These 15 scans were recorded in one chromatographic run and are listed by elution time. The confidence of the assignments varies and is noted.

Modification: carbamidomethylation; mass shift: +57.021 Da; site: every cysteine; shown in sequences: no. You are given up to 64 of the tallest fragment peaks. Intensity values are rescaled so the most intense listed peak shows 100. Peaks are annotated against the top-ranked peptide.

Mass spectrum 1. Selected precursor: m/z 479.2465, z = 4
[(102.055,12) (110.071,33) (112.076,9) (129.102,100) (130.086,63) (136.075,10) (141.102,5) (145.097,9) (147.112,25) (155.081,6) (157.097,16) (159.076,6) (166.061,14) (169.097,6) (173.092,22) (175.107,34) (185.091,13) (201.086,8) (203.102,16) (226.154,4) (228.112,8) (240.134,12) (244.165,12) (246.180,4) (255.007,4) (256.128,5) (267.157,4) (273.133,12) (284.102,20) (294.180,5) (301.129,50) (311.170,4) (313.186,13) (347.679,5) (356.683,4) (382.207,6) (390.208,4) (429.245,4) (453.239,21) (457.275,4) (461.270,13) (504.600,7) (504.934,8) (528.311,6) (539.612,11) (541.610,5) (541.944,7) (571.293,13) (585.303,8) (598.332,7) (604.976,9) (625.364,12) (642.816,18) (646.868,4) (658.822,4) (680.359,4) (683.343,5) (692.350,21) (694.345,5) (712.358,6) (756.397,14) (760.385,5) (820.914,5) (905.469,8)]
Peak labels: {"147.112": "y1", "246.180": "y2", "461.270": "y5", "598.332": "y6", "585.303": "y11++", "642.816": "y12++", "692.350": "y13++", "756.397": "y14++", "504.600": "y14+++", "820.914": "y15++", "571.293": "y16+++", "604.976": "y17+++", "203.102": "b2", "658.822": "b12++", "129.102": "y1-H2O", "130.086": "y1-NH3", "683.343": "y13-H2O++", "185.091": "b2-H2O", "256.128": "b3-H2O", "175.107": "a2", "102.055": "immonium E", "110.071": "immonium H", "504.934": "y14+++ isotope"}
Putative IDs:
#1 TTAEKVDSVRNDHGGTVK 0.99
Theoretical neutral mass: 1912.9603 Da
Taxon: Homo sapiens
Precursor neutral mass: 1912.957 Da

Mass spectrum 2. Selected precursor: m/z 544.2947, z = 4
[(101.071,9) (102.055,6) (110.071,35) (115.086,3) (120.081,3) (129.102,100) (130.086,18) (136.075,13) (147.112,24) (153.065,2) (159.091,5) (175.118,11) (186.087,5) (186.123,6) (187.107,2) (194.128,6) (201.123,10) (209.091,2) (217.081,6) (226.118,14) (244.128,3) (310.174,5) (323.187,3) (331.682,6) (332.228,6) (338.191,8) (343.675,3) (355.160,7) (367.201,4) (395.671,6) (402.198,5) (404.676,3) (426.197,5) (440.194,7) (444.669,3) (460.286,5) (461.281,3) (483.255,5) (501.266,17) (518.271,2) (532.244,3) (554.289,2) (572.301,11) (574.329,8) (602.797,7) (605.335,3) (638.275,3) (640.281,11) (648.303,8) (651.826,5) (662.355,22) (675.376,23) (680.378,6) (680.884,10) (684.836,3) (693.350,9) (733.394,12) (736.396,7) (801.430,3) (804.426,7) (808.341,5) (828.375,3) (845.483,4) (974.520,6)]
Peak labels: {"147.112": "y1", "332.228": "y3", "460.286": "y4", "574.329": "y5", "675.376": "y6", "338.191": "y6++", "845.483": "y8", "974.520": "y9", "680.378": "y13++", "801.430": "y15++", "402.198": "b4", "501.266": "b5", "572.301": "b6", "343.675": "b7++", "693.350": "b14++", "129.102": "y1-H2O", "130.086": "y1-NH3", "483.255": "b5-H2O", "554.289": "b6-H2O", "684.836": "b14-NH3++", "101.071": "immonium Q", "102.055": "immonium E", "680.884": "y13++ isotope"}
Putative IDs:
#1 KADSVANQGTKVEGITNQGKK as its M+1 isotope 0.90
Theoretical neutral mass: 2172.1499 Da
Taxon: Homo sapiens
Precursor neutral mass: 2173.150 Da (M+1 peak)

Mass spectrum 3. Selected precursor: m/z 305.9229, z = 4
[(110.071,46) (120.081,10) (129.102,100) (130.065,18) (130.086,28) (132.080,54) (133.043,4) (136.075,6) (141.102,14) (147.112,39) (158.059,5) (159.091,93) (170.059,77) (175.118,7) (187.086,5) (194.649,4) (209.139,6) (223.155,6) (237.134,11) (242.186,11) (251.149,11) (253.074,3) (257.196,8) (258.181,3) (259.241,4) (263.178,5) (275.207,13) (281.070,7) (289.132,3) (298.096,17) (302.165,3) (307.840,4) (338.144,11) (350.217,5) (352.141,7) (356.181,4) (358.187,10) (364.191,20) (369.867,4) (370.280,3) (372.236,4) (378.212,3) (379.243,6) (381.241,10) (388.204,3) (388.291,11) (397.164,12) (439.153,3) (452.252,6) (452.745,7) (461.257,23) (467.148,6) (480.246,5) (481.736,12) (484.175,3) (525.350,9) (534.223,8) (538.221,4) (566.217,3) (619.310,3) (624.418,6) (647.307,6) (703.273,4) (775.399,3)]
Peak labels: {"147.112": "y1", "275.207": "y2", "388.291": "y3", "194.649": "y3++", "525.350": "y4", "263.178": "y4++", "624.418": "y5", "381.241": "y6++", "461.257": "y7++", "307.840": "y7+++", "369.867": "y8+++", "129.102": "y1-H2O", "130.086": "y1-NH3", "257.196": "y2-H2O", "258.181": "y2-NH3", "370.280": "y3-H2O", "452.745": "y7-NH3++", "350.217": "int. VHL", "379.243": "int. HLK", "397.164": "int. CHV", "484.175": "int. WCH", "534.223": "int. CHVH", "110.071": "immonium H", "133.043": "immonium C(cam)", "159.091": "immonium W"}
Putative IDs:
#1 LWCHVHLKK 0.99
Theoretical neutral mass: 1219.6648 Da
Taxon: Homo sapiens
Precursor neutral mass: 1219.662 Da

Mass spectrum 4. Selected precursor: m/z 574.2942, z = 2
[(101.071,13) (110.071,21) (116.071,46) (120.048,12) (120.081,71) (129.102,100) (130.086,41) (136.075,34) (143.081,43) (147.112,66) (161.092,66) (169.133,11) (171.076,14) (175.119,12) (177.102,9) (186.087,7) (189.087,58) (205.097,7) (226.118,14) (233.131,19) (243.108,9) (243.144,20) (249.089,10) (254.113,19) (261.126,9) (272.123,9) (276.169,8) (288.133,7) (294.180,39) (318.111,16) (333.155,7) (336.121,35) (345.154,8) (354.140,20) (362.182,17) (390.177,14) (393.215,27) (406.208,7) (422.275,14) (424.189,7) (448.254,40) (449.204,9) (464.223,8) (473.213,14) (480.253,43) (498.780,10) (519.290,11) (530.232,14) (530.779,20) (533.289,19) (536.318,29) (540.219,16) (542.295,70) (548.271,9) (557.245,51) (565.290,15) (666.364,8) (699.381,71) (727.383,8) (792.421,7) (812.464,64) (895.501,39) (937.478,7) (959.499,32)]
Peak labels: {"147.112": "y1", "294.180": "y2", "422.275": "y3", "536.318": "y4", "699.381": "y5", "812.464": "y6", "959.499": "y7", "480.253": "y7++", "530.779": "y8++", "189.087": "b2", "336.121": "b3", "449.204": "b4", "129.102": "y1-H2O", "130.086": "y1-NH3", "276.169": "y2-H2O", "519.290": "y4-NH3", "895.501": "y7-CH4SO", "448.254": "y7-CH4SO++", "498.780": "y8-CH4SO++", "171.076": "b2-H2O", "272.123": "b3-CH4SO", "318.111": "b3-H2O", "548.271": "b5-CH4SO", "937.478": "b8-CH4SO", "161.092": "a2", "542.295": "precursor-CH4SO++", "565.290": "precursor-H2O++", "233.131": "int. M(ox)L-CO", "243.144": "int. NK", "249.089": "int. TM(ox)", "261.126": "int. M(ox)L", "406.208": "int. YNK", "424.189": "int. M(ox)LY", "120.081": "immonium F", "136.075": "immonium Y"}
Putative IDs:
#1 STM(ox)LYNKFK 0.99
Theoretical neutral mass: 1146.5743 Da
Taxon: Homo sapiens
Precursor neutral mass: 1146.574 Da

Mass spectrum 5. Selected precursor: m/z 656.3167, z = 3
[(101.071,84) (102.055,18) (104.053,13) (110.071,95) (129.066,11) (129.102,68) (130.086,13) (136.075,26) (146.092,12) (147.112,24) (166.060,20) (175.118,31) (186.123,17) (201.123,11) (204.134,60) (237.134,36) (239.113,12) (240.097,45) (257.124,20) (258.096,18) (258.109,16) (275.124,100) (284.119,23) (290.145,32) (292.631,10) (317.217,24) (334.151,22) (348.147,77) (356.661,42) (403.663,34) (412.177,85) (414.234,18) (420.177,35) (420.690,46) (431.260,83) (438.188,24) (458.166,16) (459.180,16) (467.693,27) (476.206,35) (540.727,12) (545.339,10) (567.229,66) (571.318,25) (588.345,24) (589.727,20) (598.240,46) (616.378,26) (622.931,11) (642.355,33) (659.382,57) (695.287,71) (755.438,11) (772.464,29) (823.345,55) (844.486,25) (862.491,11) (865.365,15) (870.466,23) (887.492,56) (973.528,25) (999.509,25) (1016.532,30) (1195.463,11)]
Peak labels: {"147.112": "y1", "204.134": "y2", "317.217": "y3", "588.345": "y5", "659.382": "y6", "772.464": "y7", "887.492": "y8", "1016.532": "y9", "275.124": "b2", "438.188": "b3", "567.229": "b4", "284.119": "b4++", "695.287": "b5", "348.147": "b5++", "823.345": "b6", "412.177": "b6++", "476.206": "b7++", "540.727": "b8++", "1195.463": "b9", "598.240": "b9++", "129.102": "y1-H2O", "130.086": "y1-NH3", "186.123": "y2-H2O", "414.234": "y4-H2O", "571.318": "y5-NH3", "642.355": "y6-NH3", "755.438": "y7-NH3", "870.466": "y8-NH3", "999.509": "y9-NH3", "420.177": "b3-H2O", "403.663": "b6-NH3++", "467.693": "b7-NH3++", "589.727": "b9-NH3++", "240.097": "int. EQ-H2O", "257.124": "int. QQ", "258.109": "int. EQ", "101.071": "immonium Q", "102.055": "immonium E", "110.071": "immonium H", "136.075": "immonium Y"}
Putative IDs:
#1 HHYEQQQEDLARN(deam)LGK 0.75
#2 HHYEQQQEDLAR(cit)NLGK 0.25
Precursor neutral mass: 1965.928 Da

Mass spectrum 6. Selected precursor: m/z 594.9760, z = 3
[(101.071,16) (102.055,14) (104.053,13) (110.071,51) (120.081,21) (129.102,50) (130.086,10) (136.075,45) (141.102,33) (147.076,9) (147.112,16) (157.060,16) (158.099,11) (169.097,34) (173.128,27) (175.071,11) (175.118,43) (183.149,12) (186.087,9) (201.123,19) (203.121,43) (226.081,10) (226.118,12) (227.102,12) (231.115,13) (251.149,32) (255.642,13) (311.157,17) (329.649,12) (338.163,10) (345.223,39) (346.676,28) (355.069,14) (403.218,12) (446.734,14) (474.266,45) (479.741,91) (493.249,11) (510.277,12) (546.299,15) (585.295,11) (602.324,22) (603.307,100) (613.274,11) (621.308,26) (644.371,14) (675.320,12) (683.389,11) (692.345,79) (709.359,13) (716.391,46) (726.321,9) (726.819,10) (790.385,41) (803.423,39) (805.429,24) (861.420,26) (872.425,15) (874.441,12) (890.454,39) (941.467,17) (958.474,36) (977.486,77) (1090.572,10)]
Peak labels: {"175.118": "y1", "345.223": "y3", "474.266": "y4", "603.307": "y5", "716.391": "y6", "803.423": "y7", "890.454": "y8", "977.486": "y9", "1090.572": "y10", "709.359": "y13++", "251.149": "b2", "493.249": "b4", "621.308": "b5", "311.157": "b5++", "692.345": "b6", "346.676": "b6++", "805.429": "b7", "403.218": "b7++", "446.734": "b8++", "585.295": "y5-H2O", "675.320": "b6-NH3", "338.163": "b6-NH3++", "147.076": "int. SS-CO", "157.060": "int. SS-H2O", "173.128": "int. LS-CO", "175.071": "int. SS", "201.123": "int. LS", "101.071": "immonium Q", "102.055": "immonium E", "110.071": "immonium H"}
Putative IDs:
#1 LHNQQALSSSIEEGLR as its M+1 isotope 0.90
Theoretical neutral mass: 1780.9068 Da
Taxon: Homo sapiens
Precursor neutral mass: 1781.906 Da (M+1 peak)

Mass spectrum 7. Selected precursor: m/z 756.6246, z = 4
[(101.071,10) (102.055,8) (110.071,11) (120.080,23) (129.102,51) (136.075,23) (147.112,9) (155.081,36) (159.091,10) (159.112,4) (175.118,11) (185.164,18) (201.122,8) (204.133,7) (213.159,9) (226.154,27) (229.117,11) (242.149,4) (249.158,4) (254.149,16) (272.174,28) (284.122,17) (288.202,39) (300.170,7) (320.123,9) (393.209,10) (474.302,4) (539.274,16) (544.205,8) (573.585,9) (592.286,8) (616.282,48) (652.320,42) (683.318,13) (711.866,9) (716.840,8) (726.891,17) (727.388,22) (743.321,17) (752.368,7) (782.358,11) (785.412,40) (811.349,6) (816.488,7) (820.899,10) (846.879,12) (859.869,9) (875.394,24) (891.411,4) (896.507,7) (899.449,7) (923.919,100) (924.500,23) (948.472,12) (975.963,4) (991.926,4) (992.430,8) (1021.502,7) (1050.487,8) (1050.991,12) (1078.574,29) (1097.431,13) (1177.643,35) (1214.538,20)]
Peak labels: {"147.112": "y1", "539.274": "y9++", "652.320": "y11++", "716.840": "y12++", "782.358": "y13++", "846.879": "y14++", "875.394": "y15++", "923.919": "y16++", "616.282": "y16+++", "1050.487": "y19++", "924.500": "b8", "1078.574": "b10", "1177.643": "b11", "129.102": "y1-H2O", "896.507": "a8", "752.368": "precursor-NH3++++", "254.149": "int. VPG", "284.122": "int. PGE", "544.205": "int. PGEME", "683.318": "int. PLEDEV", "102.055": "immonium E", "136.075": "immonium Y", "1050.991": "y19++ isotope"}
Putative IDs:
#1 KIPLEDEVPGVPGEMEPEPGYRGDREK 0.90
Theoretical neutral mass: 3022.4706 Da
Taxon: Homo sapiens
Precursor neutral mass: 3022.469 Da

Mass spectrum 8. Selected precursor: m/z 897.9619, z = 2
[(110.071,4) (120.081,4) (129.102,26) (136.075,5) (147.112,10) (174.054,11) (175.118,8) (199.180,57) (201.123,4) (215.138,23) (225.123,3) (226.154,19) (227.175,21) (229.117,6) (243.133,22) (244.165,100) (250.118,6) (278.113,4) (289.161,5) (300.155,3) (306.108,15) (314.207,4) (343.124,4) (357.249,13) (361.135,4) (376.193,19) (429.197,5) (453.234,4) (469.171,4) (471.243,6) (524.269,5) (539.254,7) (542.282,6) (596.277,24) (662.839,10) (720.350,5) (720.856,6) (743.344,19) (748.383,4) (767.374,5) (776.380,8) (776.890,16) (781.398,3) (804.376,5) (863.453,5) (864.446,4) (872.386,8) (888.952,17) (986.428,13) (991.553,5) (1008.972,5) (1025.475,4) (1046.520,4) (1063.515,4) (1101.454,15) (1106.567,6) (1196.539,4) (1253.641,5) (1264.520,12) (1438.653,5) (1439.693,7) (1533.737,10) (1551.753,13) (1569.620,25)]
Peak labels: {"147.112": "y1", "244.165": "y2", "357.249": "y3", "863.453": "y7", "1106.567": "y9", "1253.641": "y10", "662.839": "y11++", "1439.693": "y12", "720.350": "y12++", "776.890": "y13++", "243.133": "b2", "471.243": "b4", "542.282": "b5", "804.376": "b7", "1063.515": "b9", "1438.653": "b12", "1551.753": "b13", "776.380": "b13++", "129.102": "y1-H2O", "226.154": "y2-H2O", "225.123": "b2-H2O", "453.234": "b4-H2O", "524.269": "b5-H2O", "1533.737": "b13-H2O", "767.374": "b13-H2O++", "215.138": "a2", "888.952": "precursor-H2O++", "199.180": "int. IL-CO", "201.123": "int. LD-CO", "227.175": "int. IL", "229.117": "int. LD", "300.155": "int. LDA", "120.081": "immonium F", "720.856": "y12++ isotope"}
Putative IDs:
#1 EILDAFDKMCSKLPK 0.99
Theoretical neutral mass: 1793.9056 Da
Taxon: Homo sapiens
Precursor neutral mass: 1793.909 Da

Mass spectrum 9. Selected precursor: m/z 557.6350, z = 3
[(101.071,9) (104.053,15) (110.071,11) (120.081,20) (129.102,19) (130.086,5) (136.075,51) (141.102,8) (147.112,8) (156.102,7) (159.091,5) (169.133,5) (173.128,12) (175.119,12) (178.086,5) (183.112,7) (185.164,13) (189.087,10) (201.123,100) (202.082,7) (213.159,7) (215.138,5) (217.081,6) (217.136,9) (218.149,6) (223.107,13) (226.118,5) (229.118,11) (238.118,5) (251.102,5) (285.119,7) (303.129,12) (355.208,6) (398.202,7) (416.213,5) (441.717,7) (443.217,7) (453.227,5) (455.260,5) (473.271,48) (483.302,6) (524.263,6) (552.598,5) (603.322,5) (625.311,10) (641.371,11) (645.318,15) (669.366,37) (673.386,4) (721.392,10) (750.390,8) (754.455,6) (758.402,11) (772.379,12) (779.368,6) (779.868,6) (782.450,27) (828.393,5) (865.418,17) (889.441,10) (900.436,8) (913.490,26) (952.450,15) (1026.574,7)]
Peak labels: {"147.112": "y1", "218.149": "y2", "473.271": "y5", "645.318": "y7", "758.402": "y8", "889.441": "y9", "669.366": "b6", "782.450": "b7", "913.490": "b8", "1026.574": "b9", "129.102": "y1-H2O", "130.086": "y1-NH3", "201.123": "y2-NH3", "455.260": "y5-H2O", "641.371": "a6", "754.455": "a7", "229.118": "int. DI", "104.053": "immonium M"}
Putative IDs:
#1 RGDINLLMLGDPGTAK 0.90
Theoretical neutral mass: 1669.8821 Da
Precursor neutral mass: 1669.883 Da

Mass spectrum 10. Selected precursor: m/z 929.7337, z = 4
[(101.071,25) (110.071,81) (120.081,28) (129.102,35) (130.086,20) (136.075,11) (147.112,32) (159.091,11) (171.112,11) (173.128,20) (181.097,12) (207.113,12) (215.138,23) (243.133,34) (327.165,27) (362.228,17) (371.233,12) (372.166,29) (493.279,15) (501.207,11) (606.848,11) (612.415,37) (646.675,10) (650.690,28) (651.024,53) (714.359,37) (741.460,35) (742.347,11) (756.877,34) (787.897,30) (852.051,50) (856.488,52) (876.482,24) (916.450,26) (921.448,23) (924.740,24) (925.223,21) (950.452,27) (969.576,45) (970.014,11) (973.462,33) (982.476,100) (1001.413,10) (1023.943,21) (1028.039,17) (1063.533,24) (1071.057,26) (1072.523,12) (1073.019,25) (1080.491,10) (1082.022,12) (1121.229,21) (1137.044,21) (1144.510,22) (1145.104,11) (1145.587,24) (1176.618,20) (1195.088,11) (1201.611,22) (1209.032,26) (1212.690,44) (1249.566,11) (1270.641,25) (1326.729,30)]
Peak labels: {"147.112": "y1", "612.415": "y5", "741.460": "y6", "371.233": "y6++", "856.488": "y7", "969.576": "y8", "1212.690": "y11", "606.848": "y11++", "1326.729": "y12", "876.482": "y16++", "1071.057": "y20++", "1201.611": "y22++", "243.133": "b2", "493.279": "b4", "950.452": "b8", "1063.533": "b9", "1176.618": "b10", "714.359": "b12++", "787.897": "b13++", "982.476": "b17++", "1195.088": "b21++", "129.102": "y1-H2O", "130.086": "y1-NH3", "362.228": "y6-H2O++", "916.450": "b16-H2O++", "973.462": "b17-H2O++", "1072.523": "b19-H2O++", "1073.019": "b19-NH3++", "1137.044": "b20-NH3++", "215.138": "a2", "925.223": "precursor-NH3++++", "327.165": "int. PTQ", "101.071": "immonium Q", "110.071": "immonium H", "120.081": "immonium F"}
Putative IDs:
#1 IEIHEQEAILHNFSSTNPTQVNGSVIDEPVRLK as its M+1 isotope 0.90
Theoretical neutral mass: 3713.9013 Da
Taxon: Homo sapiens
Precursor neutral mass: 3714.906 Da (M+1 peak)

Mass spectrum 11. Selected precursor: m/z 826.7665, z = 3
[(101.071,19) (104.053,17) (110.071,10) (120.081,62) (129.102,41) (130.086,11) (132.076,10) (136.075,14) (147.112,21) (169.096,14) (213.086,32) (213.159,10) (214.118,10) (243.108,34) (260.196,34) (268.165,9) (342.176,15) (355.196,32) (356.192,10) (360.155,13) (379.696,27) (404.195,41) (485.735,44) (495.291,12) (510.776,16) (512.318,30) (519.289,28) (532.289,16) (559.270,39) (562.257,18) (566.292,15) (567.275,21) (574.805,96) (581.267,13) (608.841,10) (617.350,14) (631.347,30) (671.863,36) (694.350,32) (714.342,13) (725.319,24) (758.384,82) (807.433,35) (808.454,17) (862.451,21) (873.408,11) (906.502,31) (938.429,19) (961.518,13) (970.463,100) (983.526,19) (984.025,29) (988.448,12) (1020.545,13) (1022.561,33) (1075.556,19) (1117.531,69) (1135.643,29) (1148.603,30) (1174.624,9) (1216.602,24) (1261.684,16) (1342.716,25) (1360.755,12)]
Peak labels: {"147.112": "y1", "404.195": "y3", "532.289": "y4", "758.384": "y6", "379.696": "y6++", "873.408": "y7", "970.463": "y8", "485.735": "y8++", "1117.531": "y9", "559.270": "y9++", "1216.602": "y10", "581.267": "b5", "694.350": "b6", "807.433": "b7", "906.502": "b8", "1020.545": "b9", "510.776": "b9++", "1148.603": "b10", "574.805": "b10++", "1261.684": "b11", "631.347": "b11++", "1360.755": "b12", "129.102": "y1-H2O", "130.086": "y1-NH3", "566.292": "b10-NH3++", "213.086": "int. PD", "213.159": "int. IV", "214.118": "int. VN", "243.108": "int. NQ", "342.176": "int. VNQ", "355.196": "int. PEK", "356.192": "int. NQL", "360.155": "int. FPD", "567.275": "int. PDPEK", "101.071": "immonium Q", "110.071": "immonium H", "120.081": "immonium F"}
Putative IDs:
#1 IDTHNIIVNQLVFPDPEKPCK as its M+1 isotope 0.90
Theoretical neutral mass: 2476.2784 Da
Taxon: Homo sapiens
Precursor neutral mass: 2477.278 Da (M+1 peak)

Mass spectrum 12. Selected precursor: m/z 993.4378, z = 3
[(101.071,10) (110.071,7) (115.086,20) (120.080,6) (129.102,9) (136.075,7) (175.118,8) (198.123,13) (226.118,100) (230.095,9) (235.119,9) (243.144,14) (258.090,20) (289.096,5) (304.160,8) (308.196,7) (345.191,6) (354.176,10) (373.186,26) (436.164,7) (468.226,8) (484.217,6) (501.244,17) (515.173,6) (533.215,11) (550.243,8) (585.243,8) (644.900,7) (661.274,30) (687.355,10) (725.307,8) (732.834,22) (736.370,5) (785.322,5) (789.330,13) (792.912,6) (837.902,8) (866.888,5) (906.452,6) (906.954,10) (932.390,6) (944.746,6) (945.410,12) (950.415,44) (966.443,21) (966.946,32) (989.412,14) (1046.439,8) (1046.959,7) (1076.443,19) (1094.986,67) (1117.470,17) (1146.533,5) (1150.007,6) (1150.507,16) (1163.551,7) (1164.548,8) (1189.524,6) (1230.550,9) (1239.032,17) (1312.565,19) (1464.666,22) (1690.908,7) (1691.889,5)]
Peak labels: {"175.118": "y1", "585.243": "y4", "785.322": "y6", "932.390": "y7", "1117.470": "y9", "1230.550": "y10", "1464.666": "y12", "732.834": "y12++", "837.902": "y14++", "1094.986": "y18++", "1239.032": "y20++", "1312.565": "y21++", "950.415": "y23+++", "226.118": "b3", "354.176": "b4", "501.244": "b5", "661.274": "b6", "789.330": "b7", "966.443": "b17++", "1150.007": "y19-H2O++", "1150.507": "y19-NH3++", "484.217": "b5-NH3", "101.071": "a2", "198.123": "a3", "230.095": "int. PC-CO", "235.119": "int. PH", "258.090": "int. PC", "289.096": "int. CQ", "308.196": "int. PLP", "373.186": "int. PQF", "436.164": "int. QFC", "468.226": "int. PCPL", "515.173": "int. PCPC", "533.215": "int. PQFC", "725.307": "int. PCPCPL", "110.071": "immonium H", "120.080": "immonium F", "136.075": "immonium Y", "966.946": "b17++ isotope"}
Putative IDs:
#1 GAPQFCQPCPCPLPHLANFAESCYR as its M+1 isotope 0.90
Theoretical neutral mass: 2976.2928 Da
Taxon: Homo sapiens
Precursor neutral mass: 2977.292 Da (M+1 peak)

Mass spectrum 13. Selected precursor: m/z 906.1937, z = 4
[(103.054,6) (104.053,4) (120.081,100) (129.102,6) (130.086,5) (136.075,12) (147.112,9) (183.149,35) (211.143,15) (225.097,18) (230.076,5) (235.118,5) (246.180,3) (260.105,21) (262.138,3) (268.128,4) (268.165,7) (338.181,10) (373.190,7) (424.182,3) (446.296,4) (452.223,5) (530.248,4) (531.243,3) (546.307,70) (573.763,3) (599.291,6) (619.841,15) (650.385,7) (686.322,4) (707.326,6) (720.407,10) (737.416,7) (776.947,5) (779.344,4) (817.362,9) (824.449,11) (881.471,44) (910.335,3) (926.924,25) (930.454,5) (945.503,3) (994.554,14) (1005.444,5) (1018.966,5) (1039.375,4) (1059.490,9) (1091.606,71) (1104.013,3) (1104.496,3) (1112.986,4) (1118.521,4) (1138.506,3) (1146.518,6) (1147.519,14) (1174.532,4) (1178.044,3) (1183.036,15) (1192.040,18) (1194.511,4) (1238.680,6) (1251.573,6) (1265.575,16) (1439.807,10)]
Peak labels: {"147.112": "y1", "246.180": "y2", "446.296": "y4", "650.385": "y6", "737.416": "y7", "824.449": "y8", "881.471": "y9", "994.554": "y10", "1091.606": "y11", "546.307": "y11++", "1238.680": "y12", "619.841": "y12++", "225.097": "b2", "338.181": "b3", "452.223": "b4", "599.291": "b5", "686.322": "b6", "817.362": "b7", "930.454": "b8", "1059.490": "b9", "530.248": "b9++", "1146.518": "b10", "573.763": "b10++", "926.924": "b16++", "1018.966": "b18++", "1192.040": "b22++", "1265.575": "b23++", "129.102": "y1-H2O", "130.086": "y1-NH3", "1104.496": "b20-NH3++", "1147.519": "b21-H2O++", "1183.036": "b22-H2O++", "1118.521": "a10", "183.149": "int. PI-CO", "211.143": "int. PI", "268.165": "int. PIG", "531.243": "int. PSTSSA", "707.326": "int. PALHCQ", "104.053": "immonium M", "120.081": "immonium F"}
Putative IDs:
#1 SHLNFSMLESPALHCQPSTSSAFPIGSSGFSLVK as its M+1 isotope 0.90
Theoretical neutral mass: 3619.7439 Da
Taxon: Homo sapiens
Precursor neutral mass: 3620.746 Da (M+1 peak)

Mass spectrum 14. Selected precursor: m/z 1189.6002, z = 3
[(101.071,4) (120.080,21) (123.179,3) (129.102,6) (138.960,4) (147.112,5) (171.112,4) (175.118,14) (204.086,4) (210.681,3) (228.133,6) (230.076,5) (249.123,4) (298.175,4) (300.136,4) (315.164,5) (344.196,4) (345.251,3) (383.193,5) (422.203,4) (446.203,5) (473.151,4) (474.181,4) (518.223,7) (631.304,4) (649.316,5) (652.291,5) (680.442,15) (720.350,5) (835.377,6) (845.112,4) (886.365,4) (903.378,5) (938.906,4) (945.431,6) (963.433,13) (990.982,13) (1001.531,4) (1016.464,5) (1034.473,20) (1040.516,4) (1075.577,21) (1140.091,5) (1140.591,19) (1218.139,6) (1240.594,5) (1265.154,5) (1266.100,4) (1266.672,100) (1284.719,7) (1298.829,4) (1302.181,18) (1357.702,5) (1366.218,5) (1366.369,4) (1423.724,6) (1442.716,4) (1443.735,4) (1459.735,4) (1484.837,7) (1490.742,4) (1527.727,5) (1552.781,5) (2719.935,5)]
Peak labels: {"175.118": "y1", "1442.716": "y11", "1075.577": "y18++", "1140.091": "y19++", "1218.139": "y21++", "1266.672": "y22++", "1302.181": "y23++", "1366.218": "y24++", "1423.724": "y25++", "649.316": "b6", "720.350": "b7", "835.377": "b8", "963.433": "b9", "1034.473": "b10", "1357.702": "y24-NH3++", "344.196": "b3-H2O", "631.304": "b6-H2O", "945.431": "b9-H2O", "1016.464": "b10-H2O", "249.123": "int. TF", "101.071": "immonium Q", "120.080": "immonium F", "1140.591": "y19++ isotope"}
Putative IDs:
#1 ITFTGEADQAPGVEPGDIVLLLQEKEHEVFQR as its M+1 isotope 0.90
Theoretical neutral mass: 3564.8100 Da
Taxon: Homo sapiens
Precursor neutral mass: 3565.779 Da (M+1 peak)

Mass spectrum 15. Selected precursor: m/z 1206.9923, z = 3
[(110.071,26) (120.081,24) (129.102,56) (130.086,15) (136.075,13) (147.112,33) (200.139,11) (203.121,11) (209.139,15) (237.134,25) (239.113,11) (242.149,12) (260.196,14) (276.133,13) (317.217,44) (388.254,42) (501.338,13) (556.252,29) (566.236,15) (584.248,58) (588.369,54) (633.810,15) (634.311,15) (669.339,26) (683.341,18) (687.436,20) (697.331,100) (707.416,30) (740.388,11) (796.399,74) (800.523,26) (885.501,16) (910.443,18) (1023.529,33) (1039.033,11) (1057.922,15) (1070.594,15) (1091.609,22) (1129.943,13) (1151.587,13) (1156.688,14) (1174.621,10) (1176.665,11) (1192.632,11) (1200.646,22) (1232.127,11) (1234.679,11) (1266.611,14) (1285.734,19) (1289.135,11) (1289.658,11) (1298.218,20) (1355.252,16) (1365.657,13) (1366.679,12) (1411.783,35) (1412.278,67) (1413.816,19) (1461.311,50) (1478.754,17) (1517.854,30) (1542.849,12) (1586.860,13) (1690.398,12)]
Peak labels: {"147.112": "y1", "260.196": "y2", "317.217": "y3", "388.254": "y4", "501.338": "y5", "588.369": "y6", "687.436": "y7", "800.523": "y8", "1156.688": "y11", "1285.734": "y12", "1413.816": "y13", "707.416": "y13++", "885.501": "y16++", "1070.594": "y19++", "1176.665": "y21++", "1298.218": "y23++", "1411.783": "y25++", "1461.311": "y26++", "1517.854": "y27++", "1091.609": "y29+++", "1129.943": "y30+++", "584.248": "b5", "697.331": "b6", "796.399": "b7", "910.443": "b8", "1023.529": "b9", "1151.587": "b10", "1266.611": "b11", "633.810": "b11++", "683.341": "b12++", "1478.754": "b13", "1289.135": "b22++", "129.102": "y1-H2O", "130.086": "y1-NH3", "566.236": "b5-H2O", "203.121": "a2", "556.252": "a5", "669.339": "a6", "1200.646": "precursor-H2O+++", "239.113": "int. TH", "242.149": "int. IQ", "110.071": "immonium H", "634.311": "b11++ isotope", "1412.278": "y25++ isotope"}
Putative IDs:
#1 VMDTHLVNIQDVILQENLEKEDQILVSLAGLK as its M+1 isotope 0.90
Theoretical neutral mass: 3616.9386 Da
Taxon: Homo sapiens
Precursor neutral mass: 3617.955 Da (M+1 peak)

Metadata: The sample under study is from Homo sapiens. Sample details: method: strong cation exchange fractionation; extract: strong cation exchange peptide fraction; fraction: SCX fraction X. Peptides were generated by digestion with trypsin. Method used for fragmentation: HCD.